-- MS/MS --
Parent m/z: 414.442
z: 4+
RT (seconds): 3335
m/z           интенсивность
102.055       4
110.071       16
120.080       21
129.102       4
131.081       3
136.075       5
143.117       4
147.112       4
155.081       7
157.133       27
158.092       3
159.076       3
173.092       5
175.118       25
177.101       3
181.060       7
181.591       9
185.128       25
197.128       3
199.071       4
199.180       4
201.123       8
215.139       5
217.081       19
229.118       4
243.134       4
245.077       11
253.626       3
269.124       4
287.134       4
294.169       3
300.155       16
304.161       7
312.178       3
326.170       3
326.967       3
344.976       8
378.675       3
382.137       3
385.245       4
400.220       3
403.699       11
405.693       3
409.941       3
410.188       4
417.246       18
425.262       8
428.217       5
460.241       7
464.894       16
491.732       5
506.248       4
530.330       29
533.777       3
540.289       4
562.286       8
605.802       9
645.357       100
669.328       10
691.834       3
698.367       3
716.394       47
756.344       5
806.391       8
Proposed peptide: DEEASGFIHEDHLR
Confidence: confident
Modified residues: none | Molecular formula: C70H103N21O26 | Calculated mass: 1653.7383 Da | Precursor neutral mass: 1653.739 Da | Order not shown by the fragments: D1-E2, E3-A4, H12-L13
Ions assigned: y1 (175.118); imm(F) (120.080); a2 (217.081); imm(H) (110.071); y6^2 (403.699); b2 (245.077); y5 (669.328); y10^2 (605.802); y3 (425.262); y9^2 (562.286); y6 (806.391); y7^2 (460.241); p-NH3^4 (410.188); imm(E) (102.055); y4 (540.289); y1-NH3 (158.092); p-H2O^4 (409.941); internal HED (382.137); y8^2 (533.777)

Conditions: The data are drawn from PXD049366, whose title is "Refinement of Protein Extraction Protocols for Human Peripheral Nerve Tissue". Taxon: Homo sapiens. The sample was digested using trypsin. The instrument was Orbitrap Eclipse, and the fragmentation method was HCD.